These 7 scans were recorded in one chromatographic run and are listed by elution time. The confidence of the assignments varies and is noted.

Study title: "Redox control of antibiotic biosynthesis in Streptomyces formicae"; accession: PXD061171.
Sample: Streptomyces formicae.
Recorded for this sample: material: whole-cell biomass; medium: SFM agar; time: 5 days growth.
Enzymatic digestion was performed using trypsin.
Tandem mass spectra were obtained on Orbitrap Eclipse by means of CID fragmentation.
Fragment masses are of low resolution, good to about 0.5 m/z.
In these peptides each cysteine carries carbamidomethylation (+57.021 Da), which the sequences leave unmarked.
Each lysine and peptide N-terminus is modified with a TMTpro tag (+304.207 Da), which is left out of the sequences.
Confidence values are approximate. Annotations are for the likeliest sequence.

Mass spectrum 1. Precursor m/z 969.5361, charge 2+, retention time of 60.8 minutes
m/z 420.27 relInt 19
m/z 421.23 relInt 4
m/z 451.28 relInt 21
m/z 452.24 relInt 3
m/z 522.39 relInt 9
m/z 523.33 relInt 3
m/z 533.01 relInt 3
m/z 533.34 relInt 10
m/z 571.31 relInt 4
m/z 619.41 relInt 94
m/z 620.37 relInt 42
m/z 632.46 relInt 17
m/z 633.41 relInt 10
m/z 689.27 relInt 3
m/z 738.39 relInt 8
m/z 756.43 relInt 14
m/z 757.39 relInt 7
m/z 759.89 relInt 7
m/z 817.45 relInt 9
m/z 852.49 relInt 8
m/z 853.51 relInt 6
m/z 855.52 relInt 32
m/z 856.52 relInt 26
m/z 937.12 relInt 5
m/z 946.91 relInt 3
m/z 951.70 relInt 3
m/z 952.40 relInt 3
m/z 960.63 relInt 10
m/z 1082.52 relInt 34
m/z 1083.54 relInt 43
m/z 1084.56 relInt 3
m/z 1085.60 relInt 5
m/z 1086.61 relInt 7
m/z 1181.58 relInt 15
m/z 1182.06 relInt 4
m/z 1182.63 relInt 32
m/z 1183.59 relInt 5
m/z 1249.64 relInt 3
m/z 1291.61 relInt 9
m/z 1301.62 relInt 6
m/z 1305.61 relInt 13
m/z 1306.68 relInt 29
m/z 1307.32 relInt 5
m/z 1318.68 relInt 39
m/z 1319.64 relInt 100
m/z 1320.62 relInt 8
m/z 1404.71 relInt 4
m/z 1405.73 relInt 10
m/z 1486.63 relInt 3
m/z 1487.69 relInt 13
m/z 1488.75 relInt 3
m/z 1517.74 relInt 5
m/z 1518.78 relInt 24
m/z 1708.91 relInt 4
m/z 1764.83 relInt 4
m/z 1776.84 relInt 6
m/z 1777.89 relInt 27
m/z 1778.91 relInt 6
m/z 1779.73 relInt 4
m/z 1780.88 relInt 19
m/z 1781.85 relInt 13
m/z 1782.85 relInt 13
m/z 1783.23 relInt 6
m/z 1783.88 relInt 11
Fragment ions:
m/z 451.28: y1 +K
m/z 522.39: y2 +A
m/z 619.41: y3 +P
m/z 756.43: y4 +H
m/z 855.52: y5 +V
m/z 1085.60: y7 +DD
m/z 1305.61: y9 +GY
m/z 1404.71: y10 +V
m/z 1517.74: y11 +I
m/z 420.27: b1 +D
m/z 533.34: b2 +I
m/z 632.46: b3 +V
m/z 689.27: b4 +G
m/z 852.49: b5 +Y
m/z 1082.52: b7 +DD
m/z 1181.58: b8 +V
m/z 1318.68: b9 +H
m/z 1486.63: b11 +PA
m/z 738.39: y4-H2O
m/z 1301.62: b9-NH3
m/z 421.23: b1 isotope
m/z 452.24: y1 isotope
m/z 523.33: y2 isotope
m/z 620.37: y3 isotope
m/z 757.39: y4 isotope
Likeliest peptide: DIVGYDDVHPAK at M+1
Certainty: 99%
Backbone bonds with an ion: 10 of 11

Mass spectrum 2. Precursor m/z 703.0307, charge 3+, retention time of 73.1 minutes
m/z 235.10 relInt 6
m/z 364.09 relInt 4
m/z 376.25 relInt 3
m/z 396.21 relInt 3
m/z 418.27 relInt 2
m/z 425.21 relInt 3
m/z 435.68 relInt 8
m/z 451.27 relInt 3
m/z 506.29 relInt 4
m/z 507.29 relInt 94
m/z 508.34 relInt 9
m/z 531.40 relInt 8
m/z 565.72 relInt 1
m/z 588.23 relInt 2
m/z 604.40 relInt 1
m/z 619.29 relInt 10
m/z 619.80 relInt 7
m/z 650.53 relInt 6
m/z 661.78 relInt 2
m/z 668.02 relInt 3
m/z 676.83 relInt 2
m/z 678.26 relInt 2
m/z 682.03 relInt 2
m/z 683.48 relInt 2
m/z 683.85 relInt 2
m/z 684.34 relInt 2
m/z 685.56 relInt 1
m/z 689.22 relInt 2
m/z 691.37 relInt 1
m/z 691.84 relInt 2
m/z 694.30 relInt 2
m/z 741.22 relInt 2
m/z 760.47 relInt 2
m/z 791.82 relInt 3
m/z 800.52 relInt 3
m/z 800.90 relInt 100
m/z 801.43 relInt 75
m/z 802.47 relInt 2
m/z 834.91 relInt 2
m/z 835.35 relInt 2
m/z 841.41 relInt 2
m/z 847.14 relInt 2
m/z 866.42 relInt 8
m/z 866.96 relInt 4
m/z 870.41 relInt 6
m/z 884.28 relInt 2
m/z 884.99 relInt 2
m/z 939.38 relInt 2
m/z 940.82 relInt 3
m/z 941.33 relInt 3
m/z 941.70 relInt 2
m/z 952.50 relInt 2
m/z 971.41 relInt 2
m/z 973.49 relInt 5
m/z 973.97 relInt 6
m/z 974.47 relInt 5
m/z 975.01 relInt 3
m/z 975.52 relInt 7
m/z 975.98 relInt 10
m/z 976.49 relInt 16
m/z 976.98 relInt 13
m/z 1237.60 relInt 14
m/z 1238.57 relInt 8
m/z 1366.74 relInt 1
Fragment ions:
m/z 683.48: y6
m/z 841.41: y8 +SA
m/z 1237.60: y12
m/z 619.29: y12++
m/z 800.90: y15++ +PHE
m/z 507.29: b2 +SD
m/z 870.41: b5 +PHE
m/z 435.68: b5++
m/z 941.33: b15++
m/z 976.49: b16++ +A
m/z 364.09: a1
m/z 508.34: b2 isotope
m/z 1238.57: y12 isotope
Likeliest peptide: SDPHEPGLESAPFVLAH
Certainty: 65%
Lower-ranked matches: SDPHEPGLESAPFVIAH (confidence 35%)

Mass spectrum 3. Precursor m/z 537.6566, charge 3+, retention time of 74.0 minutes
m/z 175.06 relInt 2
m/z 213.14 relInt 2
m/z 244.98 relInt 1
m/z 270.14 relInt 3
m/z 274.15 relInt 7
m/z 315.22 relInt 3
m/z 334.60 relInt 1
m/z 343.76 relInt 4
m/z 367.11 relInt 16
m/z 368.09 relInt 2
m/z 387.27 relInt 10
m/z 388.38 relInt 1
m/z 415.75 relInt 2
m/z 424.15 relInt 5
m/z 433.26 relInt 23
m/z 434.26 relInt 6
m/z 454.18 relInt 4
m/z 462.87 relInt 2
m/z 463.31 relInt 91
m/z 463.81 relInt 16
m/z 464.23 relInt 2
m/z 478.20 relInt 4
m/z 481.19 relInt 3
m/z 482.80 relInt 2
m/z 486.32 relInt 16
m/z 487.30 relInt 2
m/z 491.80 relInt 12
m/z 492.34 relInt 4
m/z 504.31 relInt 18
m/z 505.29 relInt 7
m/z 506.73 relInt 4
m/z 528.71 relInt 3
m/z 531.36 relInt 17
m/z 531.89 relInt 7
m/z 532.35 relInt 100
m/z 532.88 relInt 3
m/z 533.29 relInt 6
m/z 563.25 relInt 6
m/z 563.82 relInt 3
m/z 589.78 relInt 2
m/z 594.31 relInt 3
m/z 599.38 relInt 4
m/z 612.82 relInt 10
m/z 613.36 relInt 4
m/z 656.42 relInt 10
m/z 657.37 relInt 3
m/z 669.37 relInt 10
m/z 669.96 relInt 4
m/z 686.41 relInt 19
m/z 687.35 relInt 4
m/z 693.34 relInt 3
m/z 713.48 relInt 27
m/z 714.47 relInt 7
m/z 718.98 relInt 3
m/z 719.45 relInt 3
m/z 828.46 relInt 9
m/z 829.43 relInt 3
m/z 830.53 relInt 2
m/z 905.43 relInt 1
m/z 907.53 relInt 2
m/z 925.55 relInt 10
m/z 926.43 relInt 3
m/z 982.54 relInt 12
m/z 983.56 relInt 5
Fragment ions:
m/z 175.06: y1 +R
m/z 274.15: y2 +V
m/z 387.27: y3 +L
m/z 486.32: y4 +V
m/z 599.38: y5 +L
m/z 656.42: y6 +G
m/z 713.48: y7 +G
m/z 828.46: y8 +N[+0.9840]
m/z 925.55: y9 +P
m/z 463.31: y9++
m/z 982.54: y10 +G
m/z 491.80: y10++
m/z 433.26: b2 +GA
m/z 532.35: b3 +V
m/z 686.41: b5 +PG
m/z 478.20: b8++ +PN[+0.9840]G
m/z 506.73: b9++ +G
m/z 563.25: b10++ +L
m/z 612.82: b11++ +V
m/z 669.37: b12++ +L
m/z 718.98: b13++ +V
m/z 504.31: a3
m/z 388.38: y3 isotope
m/z 434.26: b2 isotope
m/z 487.30: y4 isotope
m/z 657.37: y6 isotope
m/z 687.35: b5 isotope
m/z 714.47: y7 isotope
m/z 829.43: y8 isotope
m/z 926.43: y9 isotope
m/z 983.56: y10 isotope
Likeliest peptide: GAVPGPN[+0.9840]GGLVLVR
Certainty: 95%
Backbone bonds with an ion: 12 of 13

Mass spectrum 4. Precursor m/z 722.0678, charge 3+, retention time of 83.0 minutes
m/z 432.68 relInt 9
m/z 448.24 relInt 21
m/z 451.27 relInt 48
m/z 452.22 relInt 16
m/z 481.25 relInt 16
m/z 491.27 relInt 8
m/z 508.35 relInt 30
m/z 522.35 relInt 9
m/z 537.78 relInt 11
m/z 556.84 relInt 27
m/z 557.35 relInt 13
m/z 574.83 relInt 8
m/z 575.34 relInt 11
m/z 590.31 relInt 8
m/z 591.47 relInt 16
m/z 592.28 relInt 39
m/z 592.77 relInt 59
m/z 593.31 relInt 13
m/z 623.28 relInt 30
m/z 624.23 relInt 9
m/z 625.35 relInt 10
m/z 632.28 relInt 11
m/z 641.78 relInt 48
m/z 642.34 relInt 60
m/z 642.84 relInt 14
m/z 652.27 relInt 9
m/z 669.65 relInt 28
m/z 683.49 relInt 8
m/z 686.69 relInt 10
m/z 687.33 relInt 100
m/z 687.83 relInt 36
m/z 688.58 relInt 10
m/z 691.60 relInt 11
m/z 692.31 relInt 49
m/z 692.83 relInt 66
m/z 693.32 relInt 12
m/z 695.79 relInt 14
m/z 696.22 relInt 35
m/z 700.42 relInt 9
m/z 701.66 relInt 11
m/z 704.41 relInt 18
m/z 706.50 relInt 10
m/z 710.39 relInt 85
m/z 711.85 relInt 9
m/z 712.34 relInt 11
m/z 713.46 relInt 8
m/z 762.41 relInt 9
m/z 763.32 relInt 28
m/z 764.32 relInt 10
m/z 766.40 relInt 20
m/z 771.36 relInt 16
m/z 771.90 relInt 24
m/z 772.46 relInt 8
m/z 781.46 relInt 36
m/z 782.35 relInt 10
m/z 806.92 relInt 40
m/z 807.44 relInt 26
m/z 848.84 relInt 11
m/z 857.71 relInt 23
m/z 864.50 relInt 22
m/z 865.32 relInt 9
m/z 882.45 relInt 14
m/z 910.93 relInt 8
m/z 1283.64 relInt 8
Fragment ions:
m/z 451.27: y1 +K
m/z 508.35: y2 +G
m/z 623.28: y3 +N[+0.9840]
m/z 781.46: y5 +GT
m/z 882.45: y6 +T
m/z 556.84: b8++
m/z 592.77: b9++ +A
m/z 642.34: b10++ +V
m/z 692.83: b11++ +T
m/z 771.36: b13++ +GT
m/z 857.71: b15++ +N[+0.9840]G
m/z 864.50: y6-H2O
m/z 683.49: b11-H2O++
m/z 491.27: y2-NH3 or y7++
m/z 452.22: y1 isotope
m/z 624.23: y3 isotope
m/z 782.35: y5 isotope
m/z 865.32: y6-H2O isotope
Likeliest peptide: GPDAAPWLAVTGTN[+0.9840]GK
Certainty: 90%
Backbone bonds with an ion: 7 of 15

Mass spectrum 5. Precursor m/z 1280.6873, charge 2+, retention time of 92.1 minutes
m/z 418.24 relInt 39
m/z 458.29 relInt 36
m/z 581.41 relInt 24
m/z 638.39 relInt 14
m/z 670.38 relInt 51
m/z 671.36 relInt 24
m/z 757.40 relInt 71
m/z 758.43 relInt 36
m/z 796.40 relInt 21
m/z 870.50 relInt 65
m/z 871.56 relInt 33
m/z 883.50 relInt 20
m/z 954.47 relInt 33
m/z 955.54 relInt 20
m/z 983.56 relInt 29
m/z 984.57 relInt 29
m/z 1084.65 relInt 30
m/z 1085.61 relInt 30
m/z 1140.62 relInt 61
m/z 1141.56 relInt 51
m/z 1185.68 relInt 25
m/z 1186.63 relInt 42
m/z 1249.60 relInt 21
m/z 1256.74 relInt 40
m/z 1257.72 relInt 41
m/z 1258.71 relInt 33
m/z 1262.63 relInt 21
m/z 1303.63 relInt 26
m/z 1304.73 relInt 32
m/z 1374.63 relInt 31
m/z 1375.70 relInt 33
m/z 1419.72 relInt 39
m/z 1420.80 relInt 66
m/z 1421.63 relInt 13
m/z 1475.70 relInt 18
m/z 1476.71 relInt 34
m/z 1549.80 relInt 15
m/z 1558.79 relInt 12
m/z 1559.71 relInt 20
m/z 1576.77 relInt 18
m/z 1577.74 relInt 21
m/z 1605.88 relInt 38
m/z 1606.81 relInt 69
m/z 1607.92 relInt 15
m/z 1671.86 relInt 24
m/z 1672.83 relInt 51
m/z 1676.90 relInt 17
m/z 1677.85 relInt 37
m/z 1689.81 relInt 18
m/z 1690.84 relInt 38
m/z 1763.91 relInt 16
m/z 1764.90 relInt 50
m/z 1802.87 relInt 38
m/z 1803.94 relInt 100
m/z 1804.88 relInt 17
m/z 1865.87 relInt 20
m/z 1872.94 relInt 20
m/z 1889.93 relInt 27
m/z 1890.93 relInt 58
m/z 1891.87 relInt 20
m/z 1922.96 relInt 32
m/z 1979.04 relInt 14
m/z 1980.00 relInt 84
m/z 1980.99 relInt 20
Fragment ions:
m/z 458.29: y4
m/z 670.38: y6 +PD
m/z 757.40: y7 +S
m/z 870.50: y8 +L
m/z 983.56: y9 +I
m/z 1084.65: y10 +T
m/z 1185.68: y11 +T
m/z 1256.74: y12 +A
m/z 1419.72: y13 +Y
m/z 1605.88: y15 +GE
m/z 1676.90: y16 +A
m/z 1763.91: y17 +S
m/z 1979.04: y20 +GGT
m/z 418.24: b1 +I
m/z 581.41: b2 +Y
m/z 638.39: b3 +G
m/z 796.40: b5 +GT
m/z 883.50: b6 +S
m/z 954.47: b7 +A
m/z 1140.62: b9 +GE
m/z 1303.63: b10 +Y
m/z 1374.63: b11 +A
m/z 1475.70: b12 +T
m/z 1576.77: b13 +T
m/z 1689.81: b14 +I
m/z 1802.87: b15 +L
m/z 1889.93: b16 +S
m/z 1558.79: b13-H2O
m/z 1671.86: b14-H2O
m/z 671.36: y6 isotope
m/z 758.43: y7 isotope
m/z 871.56: y8 isotope
m/z 955.54: b7 isotope
m/z 1141.56: b9 isotope
m/z 1375.70: b11 isotope
m/z 1577.74: b13 isotope
Likeliest peptide: IYGGTSAGEYATTILSPDIIGR at M+1
Certainty: 99%
Backbone bonds with an ion: 15 of 21

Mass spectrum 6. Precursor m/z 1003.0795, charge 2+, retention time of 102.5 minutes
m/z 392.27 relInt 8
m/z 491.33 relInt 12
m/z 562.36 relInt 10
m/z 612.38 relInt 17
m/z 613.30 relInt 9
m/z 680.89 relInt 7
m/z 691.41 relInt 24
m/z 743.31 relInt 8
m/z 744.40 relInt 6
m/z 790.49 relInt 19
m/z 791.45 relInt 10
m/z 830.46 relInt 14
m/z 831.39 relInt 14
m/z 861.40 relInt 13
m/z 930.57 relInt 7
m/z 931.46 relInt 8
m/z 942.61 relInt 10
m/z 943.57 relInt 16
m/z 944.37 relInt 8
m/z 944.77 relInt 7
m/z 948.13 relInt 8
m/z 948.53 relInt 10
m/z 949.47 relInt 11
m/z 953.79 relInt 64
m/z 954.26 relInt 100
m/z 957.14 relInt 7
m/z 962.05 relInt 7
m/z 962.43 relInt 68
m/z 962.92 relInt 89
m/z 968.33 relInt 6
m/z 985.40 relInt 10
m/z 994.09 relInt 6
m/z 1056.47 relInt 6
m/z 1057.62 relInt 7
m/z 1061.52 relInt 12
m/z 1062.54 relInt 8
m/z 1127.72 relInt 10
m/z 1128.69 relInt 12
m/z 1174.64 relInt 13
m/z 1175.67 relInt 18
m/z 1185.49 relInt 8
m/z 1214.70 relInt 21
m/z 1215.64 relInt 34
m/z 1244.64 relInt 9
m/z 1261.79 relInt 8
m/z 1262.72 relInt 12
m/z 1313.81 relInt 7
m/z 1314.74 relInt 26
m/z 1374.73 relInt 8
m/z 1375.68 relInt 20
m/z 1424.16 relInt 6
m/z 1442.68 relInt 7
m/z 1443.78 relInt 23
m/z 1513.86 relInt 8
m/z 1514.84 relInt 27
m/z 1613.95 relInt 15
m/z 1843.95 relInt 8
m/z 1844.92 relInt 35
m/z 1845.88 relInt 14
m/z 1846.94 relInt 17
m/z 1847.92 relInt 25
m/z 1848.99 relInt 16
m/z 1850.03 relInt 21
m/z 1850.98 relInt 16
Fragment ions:
m/z 612.38: y6
m/z 743.31: y7 +M
m/z 830.46: y8 +S
m/z 943.57: y9 +L
m/z 1127.72: y11 +AL
m/z 1214.70: y12 +S
m/z 1313.81: y13 +V
m/z 1442.68: y14 +E
m/z 1513.86: y15 +A
m/z 392.27: b1 +S
m/z 491.33: b2 +V
m/z 562.36: b3 +A
m/z 691.41: b4 +E
m/z 790.49: b5 +V
m/z 948.53: b7 +SA
m/z 1061.52: b8 +L
m/z 1174.64: b9 +L
m/z 1261.79: b10 +S
m/z 930.57: b7-H2O
m/z 1374.73: b11-H2O
m/z 613.30: y6 isotope
m/z 791.45: b5 isotope
m/z 1062.54: b8 isotope
Likeliest peptide: SVAEVSALLSMPLGVAR at M+1
Certainty: 99%
Backbone bonds with an ion: 11 of 16

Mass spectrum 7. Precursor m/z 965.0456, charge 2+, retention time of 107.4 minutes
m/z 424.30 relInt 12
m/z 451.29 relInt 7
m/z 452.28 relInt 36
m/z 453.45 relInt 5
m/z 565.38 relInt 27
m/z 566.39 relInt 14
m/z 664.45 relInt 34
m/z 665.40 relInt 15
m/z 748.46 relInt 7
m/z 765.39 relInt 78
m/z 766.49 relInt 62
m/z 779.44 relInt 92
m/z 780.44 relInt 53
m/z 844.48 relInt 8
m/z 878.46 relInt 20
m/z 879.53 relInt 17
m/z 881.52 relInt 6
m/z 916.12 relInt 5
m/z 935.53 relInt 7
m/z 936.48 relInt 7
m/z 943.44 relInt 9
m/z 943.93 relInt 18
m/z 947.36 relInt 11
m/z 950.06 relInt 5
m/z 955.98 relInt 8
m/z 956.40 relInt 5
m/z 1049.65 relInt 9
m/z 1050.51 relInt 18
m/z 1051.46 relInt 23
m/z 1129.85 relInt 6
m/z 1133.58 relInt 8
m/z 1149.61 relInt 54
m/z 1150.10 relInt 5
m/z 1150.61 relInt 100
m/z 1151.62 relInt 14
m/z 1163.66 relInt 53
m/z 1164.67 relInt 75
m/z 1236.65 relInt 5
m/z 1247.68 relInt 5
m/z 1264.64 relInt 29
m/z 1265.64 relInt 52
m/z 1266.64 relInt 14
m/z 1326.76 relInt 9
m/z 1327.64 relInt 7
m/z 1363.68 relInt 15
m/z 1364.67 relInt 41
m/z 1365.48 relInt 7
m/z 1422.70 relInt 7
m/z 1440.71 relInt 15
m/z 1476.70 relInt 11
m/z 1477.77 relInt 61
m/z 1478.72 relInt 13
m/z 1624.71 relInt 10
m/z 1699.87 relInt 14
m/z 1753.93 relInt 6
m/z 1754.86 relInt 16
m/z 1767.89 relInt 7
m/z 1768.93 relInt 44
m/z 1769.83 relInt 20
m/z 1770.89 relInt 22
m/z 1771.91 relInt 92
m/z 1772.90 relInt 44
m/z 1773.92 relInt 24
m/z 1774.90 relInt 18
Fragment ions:
m/z 765.39: y6
m/z 1050.51: y9 +GLD
m/z 1149.61: y10 +V
m/z 1264.64: y11 +D
m/z 1363.68: y12 +V
m/z 1476.70: y13 +L
m/z 452.28: b1 +F
m/z 565.38: b2 +L
m/z 664.45: b3 +V
m/z 779.44: b4 +D
m/z 878.46: b5 +V
m/z 935.53: b6 +G
m/z 1163.66: b8 +LD
m/z 1326.76: b9 +Y
m/z 1753.93: b13
m/z 748.46: y6-NH3
m/z 1247.68: y11-NH3
m/z 424.30: a1
m/z 453.45: b1 isotope
m/z 665.40: b3 isotope
m/z 780.44: b4 isotope
m/z 1327.64: b9 isotope
Likeliest peptide: FLVDVGLDYLSLNR at M+1
Certainty: 90%
Lower-ranked matches: FLVDVGLDYLSLN[+0.9840]R (confidence 5%)
Backbone bonds with an ion: 9 of 13